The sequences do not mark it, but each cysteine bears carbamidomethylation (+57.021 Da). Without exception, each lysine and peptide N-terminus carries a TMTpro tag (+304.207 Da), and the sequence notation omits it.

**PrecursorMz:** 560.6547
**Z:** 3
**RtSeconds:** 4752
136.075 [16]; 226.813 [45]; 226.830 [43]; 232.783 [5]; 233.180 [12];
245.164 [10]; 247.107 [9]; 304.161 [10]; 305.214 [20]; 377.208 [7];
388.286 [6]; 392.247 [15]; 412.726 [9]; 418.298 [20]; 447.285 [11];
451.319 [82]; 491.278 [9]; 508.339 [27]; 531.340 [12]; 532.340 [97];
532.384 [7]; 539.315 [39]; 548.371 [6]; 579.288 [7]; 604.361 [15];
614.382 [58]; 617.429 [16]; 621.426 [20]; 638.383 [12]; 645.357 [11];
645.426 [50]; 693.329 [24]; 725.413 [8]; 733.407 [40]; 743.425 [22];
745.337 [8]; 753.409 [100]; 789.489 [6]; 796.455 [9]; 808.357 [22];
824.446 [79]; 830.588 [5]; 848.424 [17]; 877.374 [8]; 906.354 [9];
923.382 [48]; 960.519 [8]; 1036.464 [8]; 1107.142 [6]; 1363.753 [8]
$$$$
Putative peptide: SFVDALEYK, 99%
Theoretical neutral mass: 1678.9427 Da
Explained intensity: 40%
Bonds covered: 8 of 8
Annotation:
451.32: y1
614.38: y2
743.43: y3
392.25: b1
539.32: b2
638.38: b3
753.41: b4
824.45: b5
725.41: y3-H2O
796.46: a5
136.08: imm(Y)
305.21: tag ion

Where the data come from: Digestion: trypsin. Instrument for these spectra: Orbitrap Fusion Lumos.